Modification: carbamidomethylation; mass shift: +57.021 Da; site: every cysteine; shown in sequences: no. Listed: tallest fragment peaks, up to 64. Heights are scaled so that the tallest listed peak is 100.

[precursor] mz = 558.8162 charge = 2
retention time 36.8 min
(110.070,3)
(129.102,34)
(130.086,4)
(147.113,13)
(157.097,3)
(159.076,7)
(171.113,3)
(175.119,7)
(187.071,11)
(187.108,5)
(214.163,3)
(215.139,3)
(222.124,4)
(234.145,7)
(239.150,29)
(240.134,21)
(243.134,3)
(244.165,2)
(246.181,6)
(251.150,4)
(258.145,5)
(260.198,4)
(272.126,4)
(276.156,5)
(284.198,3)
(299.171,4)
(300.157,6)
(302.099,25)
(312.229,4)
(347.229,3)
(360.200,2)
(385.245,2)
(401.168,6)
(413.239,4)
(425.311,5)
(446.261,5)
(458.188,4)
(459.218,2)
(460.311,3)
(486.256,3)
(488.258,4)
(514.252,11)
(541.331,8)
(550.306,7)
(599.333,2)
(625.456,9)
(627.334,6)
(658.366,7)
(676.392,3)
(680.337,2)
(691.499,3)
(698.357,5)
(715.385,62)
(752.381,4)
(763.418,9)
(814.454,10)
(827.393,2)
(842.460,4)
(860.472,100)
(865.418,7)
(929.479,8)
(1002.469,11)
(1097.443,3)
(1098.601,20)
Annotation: y1+ at 147.113, y2+ at 234.145, y3+ at 347.229, y4+ at 460.311, y6+ at 676.392, y7+ at 763.418, y8+ at 860.472, y1-H2O+ at 129.102, y1-NH3+ at 130.086, y8-H2O+ at 842.460, b2-H2O+ at 239.150, b2-NH3+ at 240.134, p-NH3++ at 550.306, PSS internal at 272.126, PSSEL internal at 514.252, PSSELL internal at 627.334
Rank 1: QKPSSELLSK
Estimated confidence: firm
Could also be: none
Modified residues: none
Intensity explained: 45%
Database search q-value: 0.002
Measured neutral mass: 1115.618 Da
Probably mixed in: DADVGVAQANR (2+), giving y1+ at 175.119, b2+ at 187.071, b3+ at 302.099, y3+ at 360.200, b4+ at 401.168, b5+ at 458.188, y4+ at 488.258, y6+ at 658.366, y7+ at 715.385, y8+ at 814.454, b9+ at 827.393, y9+ at 929.479

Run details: Recorded for this sample: organism: Cuerna striata; material: spermatostyles (pooled from several males); extract: SDS-PAGE gel slice, in-gel tryptic digest; fraction: gel slice 3. Protease used: trypsin. Tandem mass spectra were obtained on Orbitrap Fusion Lumos.